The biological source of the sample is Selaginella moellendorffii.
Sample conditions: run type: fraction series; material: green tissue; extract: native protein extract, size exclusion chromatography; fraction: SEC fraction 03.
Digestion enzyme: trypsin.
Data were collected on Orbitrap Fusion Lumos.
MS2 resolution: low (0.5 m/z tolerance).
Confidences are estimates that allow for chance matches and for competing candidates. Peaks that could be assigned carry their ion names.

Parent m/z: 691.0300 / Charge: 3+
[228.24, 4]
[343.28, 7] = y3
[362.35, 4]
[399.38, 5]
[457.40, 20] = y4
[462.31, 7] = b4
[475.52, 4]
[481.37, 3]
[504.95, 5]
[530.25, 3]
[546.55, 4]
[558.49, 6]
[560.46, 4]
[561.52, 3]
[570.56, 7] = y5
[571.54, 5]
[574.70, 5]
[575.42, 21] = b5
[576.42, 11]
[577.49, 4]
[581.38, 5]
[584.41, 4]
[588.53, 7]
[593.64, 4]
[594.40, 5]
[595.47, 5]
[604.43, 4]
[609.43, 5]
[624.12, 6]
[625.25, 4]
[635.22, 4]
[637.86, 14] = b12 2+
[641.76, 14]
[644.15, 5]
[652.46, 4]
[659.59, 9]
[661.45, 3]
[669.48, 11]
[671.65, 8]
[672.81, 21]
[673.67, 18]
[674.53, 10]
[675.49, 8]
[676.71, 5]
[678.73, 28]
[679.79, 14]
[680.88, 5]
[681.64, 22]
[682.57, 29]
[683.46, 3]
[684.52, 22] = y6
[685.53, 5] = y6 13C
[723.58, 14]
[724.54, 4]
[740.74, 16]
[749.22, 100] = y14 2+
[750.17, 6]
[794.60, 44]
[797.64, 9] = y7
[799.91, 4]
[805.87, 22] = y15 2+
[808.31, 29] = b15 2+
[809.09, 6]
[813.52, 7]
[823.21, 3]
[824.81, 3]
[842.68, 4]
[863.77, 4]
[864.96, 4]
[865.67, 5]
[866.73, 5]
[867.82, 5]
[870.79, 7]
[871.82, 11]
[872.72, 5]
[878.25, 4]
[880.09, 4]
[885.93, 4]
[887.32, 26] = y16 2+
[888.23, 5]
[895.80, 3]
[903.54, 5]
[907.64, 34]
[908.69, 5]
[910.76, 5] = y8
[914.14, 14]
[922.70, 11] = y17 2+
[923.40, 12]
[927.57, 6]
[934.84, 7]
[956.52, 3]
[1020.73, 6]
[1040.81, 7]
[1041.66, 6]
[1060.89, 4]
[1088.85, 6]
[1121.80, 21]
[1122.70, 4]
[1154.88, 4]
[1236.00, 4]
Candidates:
* NLAYLPGGNNM(ox)LLNINPAR - very high, 98%
Molecular formula: C90H147N27O27S
Monoisotopic mass: 2070.0680 Da
Precursor error: +0.1 ppm
Matched intensity: 31%
Bonds covered: 10 of 18
Protein: Prohibitin (SELMODRAFT_144735, D8QQF5)
Residues: 260-278
Observed mass: 2070.068 Da